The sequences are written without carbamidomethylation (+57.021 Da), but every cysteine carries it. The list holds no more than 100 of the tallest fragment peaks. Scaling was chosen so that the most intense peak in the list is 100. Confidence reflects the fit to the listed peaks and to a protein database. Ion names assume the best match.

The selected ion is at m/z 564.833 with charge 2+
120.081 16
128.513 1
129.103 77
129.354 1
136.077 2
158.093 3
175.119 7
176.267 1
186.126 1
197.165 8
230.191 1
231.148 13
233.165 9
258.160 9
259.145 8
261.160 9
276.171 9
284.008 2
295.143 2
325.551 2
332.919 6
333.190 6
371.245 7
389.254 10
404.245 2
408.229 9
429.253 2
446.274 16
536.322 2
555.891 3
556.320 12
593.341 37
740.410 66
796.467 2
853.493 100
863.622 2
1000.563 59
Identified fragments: 120.081 imm. F; 158.093 y1-NH3; 175.119 y1; 233.165 int(FL-CO); 258.160 b2-H2O; 259.145 b2-NH3; 261.160 int(FL); 276.171 b2; 295.143 int(FF); 333.190 y3; 371.245 b3-H2O; 389.254 b3; 408.229 int(FLF); 446.274 y4; 536.322 b4; 556.320 precursor-NH3++; 593.341 y5; 740.410 y6; 853.493 y7; 1000.563 y8
Peptide call: KFLFFLTGR
Certainty: 99%
Chemical formula: C57H85N13O11
Intensity explained: 76%
Cleavages seen: 7 of 8
Source protein: Probable E3 ubiquitin-protein ligase HERC6 (HERC6, Q8IVU3)
Residues: 945-953
Taxon: Homo sapiens
Observed mass: 1127.651 Da

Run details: The sample material stems from Homo sapiens. The peptides result from digestion with trypsin. Fragmentation was carried out by HCD.